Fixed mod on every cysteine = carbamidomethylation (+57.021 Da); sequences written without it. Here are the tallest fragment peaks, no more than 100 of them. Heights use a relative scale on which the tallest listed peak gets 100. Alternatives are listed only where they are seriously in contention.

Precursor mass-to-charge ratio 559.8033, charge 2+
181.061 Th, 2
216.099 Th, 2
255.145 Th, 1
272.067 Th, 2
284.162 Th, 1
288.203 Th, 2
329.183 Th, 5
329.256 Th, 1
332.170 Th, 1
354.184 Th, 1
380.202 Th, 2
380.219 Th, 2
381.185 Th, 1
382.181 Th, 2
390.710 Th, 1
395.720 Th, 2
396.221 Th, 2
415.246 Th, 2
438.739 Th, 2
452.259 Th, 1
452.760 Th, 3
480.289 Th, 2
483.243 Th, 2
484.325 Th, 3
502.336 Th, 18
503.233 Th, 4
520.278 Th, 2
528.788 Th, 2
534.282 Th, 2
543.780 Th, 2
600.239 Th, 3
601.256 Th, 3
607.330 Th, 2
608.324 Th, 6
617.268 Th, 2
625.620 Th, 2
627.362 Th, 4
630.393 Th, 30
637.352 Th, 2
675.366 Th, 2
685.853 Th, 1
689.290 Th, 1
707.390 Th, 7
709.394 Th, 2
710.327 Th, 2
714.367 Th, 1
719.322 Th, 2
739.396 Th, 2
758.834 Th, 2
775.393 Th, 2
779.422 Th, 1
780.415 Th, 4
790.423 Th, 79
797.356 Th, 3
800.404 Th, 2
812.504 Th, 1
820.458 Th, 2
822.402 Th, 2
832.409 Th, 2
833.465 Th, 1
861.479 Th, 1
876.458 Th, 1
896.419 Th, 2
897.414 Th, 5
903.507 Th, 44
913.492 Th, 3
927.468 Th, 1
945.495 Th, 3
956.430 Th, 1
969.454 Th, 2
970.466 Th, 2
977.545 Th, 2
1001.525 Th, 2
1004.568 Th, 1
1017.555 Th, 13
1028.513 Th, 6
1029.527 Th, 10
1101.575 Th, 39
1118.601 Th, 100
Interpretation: TNLCQK(hib)IR
Chance of being right: 90%
Mods: hydroxyisobutyrylation on K6
Molecular formula: C46H83N15O15S
Theoretical neutral mass: 1117.5914 Da
Precursor mass error: +0.6 ppm
Cleavages seen: 6 of 7
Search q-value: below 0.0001
From protein: Alcohol dehydrogenase class-3 (Adh5, P28474)
Organism: Mus musculus
Residues the ladder does not order: I7-R8
Fragment annotation: b2+ at 216.10, y2+ at 288.20, b3+ at 329.18, y5++ at 395.72, y6++ at 452.26, y3-H2O+ at 484.33, y3+ at 502.34, int(CQK(hib)) at 503.23, b5-NH3+ at 600.24, b5+ at 617.27, y4+ at 630.39, y5+ at 790.42, y6+ at 903.51, b7-NH3+ at 927.47, y7+ at 1017.56, precursor+ at 1118.60

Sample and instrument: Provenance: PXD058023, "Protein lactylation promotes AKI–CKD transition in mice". The sample analysed here came from Mus musculus. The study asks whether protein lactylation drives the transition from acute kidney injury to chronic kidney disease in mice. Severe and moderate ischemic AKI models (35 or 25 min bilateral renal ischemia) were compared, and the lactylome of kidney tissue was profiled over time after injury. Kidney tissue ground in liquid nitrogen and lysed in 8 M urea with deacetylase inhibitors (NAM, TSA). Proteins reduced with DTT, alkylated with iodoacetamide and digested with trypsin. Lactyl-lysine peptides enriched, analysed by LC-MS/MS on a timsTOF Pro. Conditions of this sample: material: kidney. The digest was prepared with trypsin. The instrument in this experiment was timsTOF Pro. Processing: isotope clusters collapsed and converted to charge 1; other peaks left as measured.